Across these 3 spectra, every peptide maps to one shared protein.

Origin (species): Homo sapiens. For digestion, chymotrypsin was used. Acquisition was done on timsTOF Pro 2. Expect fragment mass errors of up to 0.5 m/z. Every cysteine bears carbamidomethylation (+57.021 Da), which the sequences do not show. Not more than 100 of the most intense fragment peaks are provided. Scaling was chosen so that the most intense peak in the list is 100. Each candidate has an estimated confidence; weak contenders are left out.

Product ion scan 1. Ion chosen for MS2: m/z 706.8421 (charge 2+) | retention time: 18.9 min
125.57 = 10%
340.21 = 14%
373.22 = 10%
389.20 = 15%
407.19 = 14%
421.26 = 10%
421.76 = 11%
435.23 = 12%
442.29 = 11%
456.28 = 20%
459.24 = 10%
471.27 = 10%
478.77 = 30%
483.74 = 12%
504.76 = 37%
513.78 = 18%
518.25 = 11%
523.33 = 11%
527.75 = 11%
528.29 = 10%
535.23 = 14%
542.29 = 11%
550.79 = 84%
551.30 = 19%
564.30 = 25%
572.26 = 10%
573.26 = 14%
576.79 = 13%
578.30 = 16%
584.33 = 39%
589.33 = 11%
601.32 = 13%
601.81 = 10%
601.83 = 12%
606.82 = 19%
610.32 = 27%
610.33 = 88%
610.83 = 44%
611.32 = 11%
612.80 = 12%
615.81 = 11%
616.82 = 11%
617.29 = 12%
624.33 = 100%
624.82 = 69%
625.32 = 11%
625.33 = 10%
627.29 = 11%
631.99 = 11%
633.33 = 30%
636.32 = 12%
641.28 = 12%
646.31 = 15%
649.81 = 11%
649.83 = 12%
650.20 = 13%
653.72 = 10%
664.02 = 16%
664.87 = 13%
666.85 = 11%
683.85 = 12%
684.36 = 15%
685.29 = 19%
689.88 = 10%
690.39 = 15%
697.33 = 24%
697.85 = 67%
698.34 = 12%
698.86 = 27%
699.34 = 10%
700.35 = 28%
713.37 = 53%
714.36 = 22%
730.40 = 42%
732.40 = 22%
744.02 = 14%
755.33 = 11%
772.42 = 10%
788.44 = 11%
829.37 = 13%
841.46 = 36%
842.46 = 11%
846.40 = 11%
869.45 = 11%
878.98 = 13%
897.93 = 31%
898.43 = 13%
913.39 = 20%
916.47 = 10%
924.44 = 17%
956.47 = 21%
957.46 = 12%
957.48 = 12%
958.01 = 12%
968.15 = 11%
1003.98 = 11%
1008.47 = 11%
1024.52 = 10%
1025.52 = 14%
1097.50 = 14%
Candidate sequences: {"AERVQEKDSGFF": "99%"}
Fragment matches:
572.26	y(5)
700.35	y(6) +K
829.37	y(7) +E
957.46	y(8) +Q
606.82	y(10)++ +RV
456.28	b(4)
584.33	b(5) +Q
713.37	b(6) +E
841.46	b(7) +K
956.47	b(8) +D
478.77	b(8)++
550.79	b(10)++ +SG
624.33	b(11)++ +F
340.21	b(3)-NH3
1025.52	b(9)-H2O
697.85	p-H2O++
714.36	b(6) iso1
842.46	b(7) iso1

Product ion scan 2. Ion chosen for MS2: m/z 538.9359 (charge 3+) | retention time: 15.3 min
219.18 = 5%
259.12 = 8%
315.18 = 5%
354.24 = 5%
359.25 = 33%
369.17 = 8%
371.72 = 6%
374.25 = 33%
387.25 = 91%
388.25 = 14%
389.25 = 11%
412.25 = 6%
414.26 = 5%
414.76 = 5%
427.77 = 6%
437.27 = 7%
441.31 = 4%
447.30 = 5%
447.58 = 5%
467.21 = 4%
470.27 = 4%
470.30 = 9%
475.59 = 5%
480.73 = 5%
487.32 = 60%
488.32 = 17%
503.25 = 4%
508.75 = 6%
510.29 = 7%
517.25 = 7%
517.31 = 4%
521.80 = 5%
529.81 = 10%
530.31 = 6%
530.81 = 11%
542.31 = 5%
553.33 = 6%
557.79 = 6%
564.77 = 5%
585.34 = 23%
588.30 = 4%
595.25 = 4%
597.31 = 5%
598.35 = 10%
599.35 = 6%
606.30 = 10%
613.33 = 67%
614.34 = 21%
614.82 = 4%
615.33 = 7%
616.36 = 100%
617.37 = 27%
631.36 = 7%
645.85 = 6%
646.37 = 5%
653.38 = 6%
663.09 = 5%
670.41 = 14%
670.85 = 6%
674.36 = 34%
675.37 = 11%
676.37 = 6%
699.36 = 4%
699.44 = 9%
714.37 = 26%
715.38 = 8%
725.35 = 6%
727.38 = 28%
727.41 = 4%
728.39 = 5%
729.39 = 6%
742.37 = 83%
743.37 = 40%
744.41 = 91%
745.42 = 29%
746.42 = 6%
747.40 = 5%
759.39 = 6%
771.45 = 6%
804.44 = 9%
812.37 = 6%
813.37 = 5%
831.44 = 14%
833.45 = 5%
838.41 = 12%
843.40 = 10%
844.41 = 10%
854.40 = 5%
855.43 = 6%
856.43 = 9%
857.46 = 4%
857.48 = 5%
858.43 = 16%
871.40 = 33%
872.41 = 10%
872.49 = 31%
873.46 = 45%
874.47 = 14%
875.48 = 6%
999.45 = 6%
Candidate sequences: {"RMVPEEEQELRAQ": "99%"}
Fragment matches:
374.25	y(3) +RAQ
487.32	y(4) +L
616.36	y(5) +E
744.41	y(6) +Q
873.46	y(7) +E
437.27	y(7)++
614.82	y(10)++ +PEE
387.25	b(3) +RMV
613.33	b(5) +PE
742.37	b(6) +E
371.72	b(6)++
871.40	b(7) +E
999.45	b(8) +Q
564.77	b(9)++ +E
699.44	b(11)++ +LR
470.30	y(4)-NH3
598.35	y(5)-H2O
727.38	y(6)-NH3
856.43	y(7)-NH3
359.25	a(3)
585.34	a(5)
388.25	b(3) iso1
488.32	y(4) iso1
614.34	b(5) iso1
617.37	y(5) iso1
743.37	b(6) iso1
745.42	y(6) iso1
857.46	y(7)-NH3 iso1
872.41	b(7) iso1
874.47	y(7) iso1

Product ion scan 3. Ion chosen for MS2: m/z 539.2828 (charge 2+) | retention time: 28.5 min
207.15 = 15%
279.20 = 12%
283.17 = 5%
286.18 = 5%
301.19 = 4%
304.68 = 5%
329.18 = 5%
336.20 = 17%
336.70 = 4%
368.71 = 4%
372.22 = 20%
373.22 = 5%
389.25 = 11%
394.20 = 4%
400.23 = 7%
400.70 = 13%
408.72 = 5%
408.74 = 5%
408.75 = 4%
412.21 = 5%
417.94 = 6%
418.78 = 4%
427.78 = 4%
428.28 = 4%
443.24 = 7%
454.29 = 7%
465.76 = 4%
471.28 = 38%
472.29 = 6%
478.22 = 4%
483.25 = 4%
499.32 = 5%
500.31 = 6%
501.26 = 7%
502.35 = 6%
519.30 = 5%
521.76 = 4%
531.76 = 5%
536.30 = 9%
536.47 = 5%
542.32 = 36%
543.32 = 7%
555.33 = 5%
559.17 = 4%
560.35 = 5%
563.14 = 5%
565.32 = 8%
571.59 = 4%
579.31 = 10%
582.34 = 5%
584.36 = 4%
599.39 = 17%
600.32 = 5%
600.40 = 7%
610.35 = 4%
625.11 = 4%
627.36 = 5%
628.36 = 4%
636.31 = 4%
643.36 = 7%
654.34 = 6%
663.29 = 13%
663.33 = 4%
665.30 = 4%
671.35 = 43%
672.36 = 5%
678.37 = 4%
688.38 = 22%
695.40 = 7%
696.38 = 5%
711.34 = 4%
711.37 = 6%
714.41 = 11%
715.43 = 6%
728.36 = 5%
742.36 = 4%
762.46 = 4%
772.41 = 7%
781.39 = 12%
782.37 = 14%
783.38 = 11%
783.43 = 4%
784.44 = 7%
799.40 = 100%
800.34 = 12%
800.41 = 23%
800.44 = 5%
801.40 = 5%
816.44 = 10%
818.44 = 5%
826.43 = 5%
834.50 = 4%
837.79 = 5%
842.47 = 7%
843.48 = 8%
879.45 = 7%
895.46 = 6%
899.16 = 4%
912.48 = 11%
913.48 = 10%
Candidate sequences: {"DGKAVAEQLF": "99%"}
Fragment matches:
279.20	y(2) +LF
536.30	y(4) +EQ
301.19	b(3) +DGK
372.22	b(4) +A
471.28	b(5) +V
542.32	b(6) +A
671.35	b(7) +E
336.20	b(7)++
799.40	b(8) +Q
912.48	b(9) +L
389.25	y(3)-H2O
519.30	y(4)-NH3
688.38	y(6)-H2O
283.17	b(3)-H2O
454.29	b(5)-NH3
654.34	b(7)-NH3
781.39	b(8)-H2O
782.37	b(8)-NH3
895.46	b(9)-NH3
373.22	b(4) iso1
472.29	b(5) iso1
543.32	b(6) iso1
672.36	b(7) iso1
800.34	b(8) iso1

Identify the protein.
Retinaldehyde-binding protein 1 (RLBP1, P12271).

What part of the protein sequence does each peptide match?
RMVPEEEQELRAQ (9-21), AERVQEKDSGFF (85-96), DGKAVAEQLF (297-306).

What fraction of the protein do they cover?
35 of its 317 residues (11%).